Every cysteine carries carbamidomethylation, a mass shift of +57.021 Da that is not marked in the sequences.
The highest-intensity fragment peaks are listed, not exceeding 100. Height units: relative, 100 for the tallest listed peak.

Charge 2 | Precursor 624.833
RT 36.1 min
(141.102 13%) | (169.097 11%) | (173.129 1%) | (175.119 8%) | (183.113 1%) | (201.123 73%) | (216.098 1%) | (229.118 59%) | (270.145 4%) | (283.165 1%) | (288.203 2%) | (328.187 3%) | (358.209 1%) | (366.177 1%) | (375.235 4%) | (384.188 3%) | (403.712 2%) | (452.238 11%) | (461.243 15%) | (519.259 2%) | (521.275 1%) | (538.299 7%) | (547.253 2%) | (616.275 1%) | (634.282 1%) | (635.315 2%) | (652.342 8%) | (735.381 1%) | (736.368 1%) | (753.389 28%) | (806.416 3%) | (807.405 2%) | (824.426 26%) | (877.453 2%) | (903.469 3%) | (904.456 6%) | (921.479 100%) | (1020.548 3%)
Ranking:
  DLVPATNYSLR | confident
PTMs: none
Calculated mass: 1247.6510 Da
Bonds covered: 9 of 10
Residues the ladder does not order: D1-L2
Ions assigned:
y8+: 921.479
a2+: 201.123
b2+: 229.118
y6+: 753.389
y7+: 824.426
y8++: 461.243
internal PA-CO: 141.102
internal PA: 169.097
y8-H2O++: 452.238
y5+: 652.342
y1+: 175.119
y4+: 538.299
y8-NH3+: 904.456
y3+: 375.235
internal PAT: 270.145
y8-H2O+: 903.469
y7-H2O+: 806.416
internal PATN: 384.188
y9+: 1020.548
b3+: 328.187
internal PATNY: 547.253
y5-NH3+: 635.315
y7-NH3+: 807.405
y2+: 288.203
y7-H2O++: 403.712
y6-NH3+: 736.368
internal TN: 216.098
y3-NH3+: 358.209
y6-H2O+: 735.381
internal PATNYS: 634.282
y4-NH3+: 521.275

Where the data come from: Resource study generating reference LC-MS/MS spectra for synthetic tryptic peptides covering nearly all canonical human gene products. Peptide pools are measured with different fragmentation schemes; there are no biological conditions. Experimental condition: run type: standard. Fragmentation method: HCD. Material: synthetic peptides.